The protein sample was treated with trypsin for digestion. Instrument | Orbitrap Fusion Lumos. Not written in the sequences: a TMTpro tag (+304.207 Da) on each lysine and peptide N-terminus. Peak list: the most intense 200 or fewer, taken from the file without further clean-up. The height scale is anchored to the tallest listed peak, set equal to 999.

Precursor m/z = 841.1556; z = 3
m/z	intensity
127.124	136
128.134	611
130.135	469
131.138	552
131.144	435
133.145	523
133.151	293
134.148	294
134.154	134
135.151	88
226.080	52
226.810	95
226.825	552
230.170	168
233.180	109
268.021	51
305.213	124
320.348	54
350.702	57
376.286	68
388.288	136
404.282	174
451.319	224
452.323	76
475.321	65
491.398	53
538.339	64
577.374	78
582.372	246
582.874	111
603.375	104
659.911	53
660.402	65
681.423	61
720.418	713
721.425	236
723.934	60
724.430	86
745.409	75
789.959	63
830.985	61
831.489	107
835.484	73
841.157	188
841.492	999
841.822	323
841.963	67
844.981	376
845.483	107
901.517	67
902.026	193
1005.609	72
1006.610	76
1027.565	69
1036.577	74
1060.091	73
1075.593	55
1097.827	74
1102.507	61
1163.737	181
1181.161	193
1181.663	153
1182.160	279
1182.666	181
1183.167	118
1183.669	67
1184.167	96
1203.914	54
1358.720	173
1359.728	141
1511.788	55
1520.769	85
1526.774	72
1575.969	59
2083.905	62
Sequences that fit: {"VAQGAKPGEGGQLPGDK": "almost certain"}
Modifications: only the fixed ones
Theoretical neutral mass: 2520.4482 Da
Error: -1.3 ppm
Matched intensity: 58%
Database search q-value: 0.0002
Peaks accounted for: 451.319 (y(1)), 720.418 (y(4)), 1075.593 (y(8)), 1358.720 (y(11)), 404.282 (b(1)), 475.321 (b(2)), 603.375 (b(3)), 660.402 (b(4)), 1163.737 (b(6)), 582.372 (b(6)++), 723.934 (b(9)++), 844.981 (b(12)++), 901.517 (b(13)++), 1027.565 (b(16)-NH3++), 376.286 (a(1)), 835.484 (prec-NH3+++), 841.157 (prec+++), 305.213 (whole tag), 127.124 (tag reporter), 128.134 (tag reporter), 130.135 (tag reporter), 131.138 (tag reporter), 131.144 (tag reporter), 133.145 (tag reporter), 133.151 (tag reporter), 134.148 (tag reporter), 134.154 (tag reporter), 135.151 (tag reporter), 452.323 (y(1) isotope), 582.874 (b(6)++ isotope), 721.425 (y(4) isotope), 724.430 (b(9)++ isotope), 845.483 (b(12)++ isotope), 1359.728 (y(11) isotope)